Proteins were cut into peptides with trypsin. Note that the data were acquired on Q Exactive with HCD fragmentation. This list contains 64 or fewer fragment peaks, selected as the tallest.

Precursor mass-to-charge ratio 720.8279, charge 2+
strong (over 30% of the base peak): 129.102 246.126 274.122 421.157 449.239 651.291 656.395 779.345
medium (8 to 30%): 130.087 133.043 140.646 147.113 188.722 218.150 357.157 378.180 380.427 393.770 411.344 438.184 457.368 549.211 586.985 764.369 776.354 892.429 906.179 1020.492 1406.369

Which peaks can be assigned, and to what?
y1	147.113
y2	218.150
y5	449.239
y7	651.291
y8	779.345
y9	892.429
y10	1020.492
b2	274.122
b3	421.157
b4	549.211
y1-H2O	129.102
y1-NH3	130.087
b3-CH4SO	357.157
a1	133.043
a2	246.126

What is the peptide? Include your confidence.
C(+57.02)LM(+15.99)QIQSDSGSAK 99%

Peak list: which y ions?
y1, y2, y5, y7, y8, y9 and y10.

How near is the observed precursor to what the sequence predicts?
We calculate m/z 720.8265, so the error is +1.9 ppm.

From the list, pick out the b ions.
b2, b3 and b4.